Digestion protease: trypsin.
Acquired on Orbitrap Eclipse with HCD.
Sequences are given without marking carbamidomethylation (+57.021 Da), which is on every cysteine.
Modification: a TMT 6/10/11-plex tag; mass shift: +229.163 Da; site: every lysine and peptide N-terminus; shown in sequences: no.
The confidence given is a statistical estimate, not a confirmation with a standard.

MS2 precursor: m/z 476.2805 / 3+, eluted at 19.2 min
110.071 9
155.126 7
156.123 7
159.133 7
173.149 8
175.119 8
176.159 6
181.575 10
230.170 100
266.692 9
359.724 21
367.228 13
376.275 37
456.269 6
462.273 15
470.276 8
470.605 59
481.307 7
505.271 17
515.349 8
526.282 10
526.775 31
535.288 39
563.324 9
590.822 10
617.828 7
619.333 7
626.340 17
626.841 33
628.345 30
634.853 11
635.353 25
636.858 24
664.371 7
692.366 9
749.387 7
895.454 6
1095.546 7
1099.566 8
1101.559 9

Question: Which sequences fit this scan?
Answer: HRGEGERK
Est. probability: 0.99

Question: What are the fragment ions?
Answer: 230.170: tag ion; 470.605: precursor-NH3+++; 376.275: y1; 359.724: y4++; 367.228: b1; 526.282: b7++; 110.071: immonium H; 266.692: y2++; 692.366: b4-NH3; 563.324: b3-NH3; 515.349: y2-NH3; 470.276: precursor-H2O+++; 749.387: b5-NH3; 895.454: b6

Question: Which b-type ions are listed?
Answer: b1, b6 and b7.

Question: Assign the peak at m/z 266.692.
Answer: The signal at m/z 266.692 is annotated y2++: the last 2 residues (RK), charge 2+.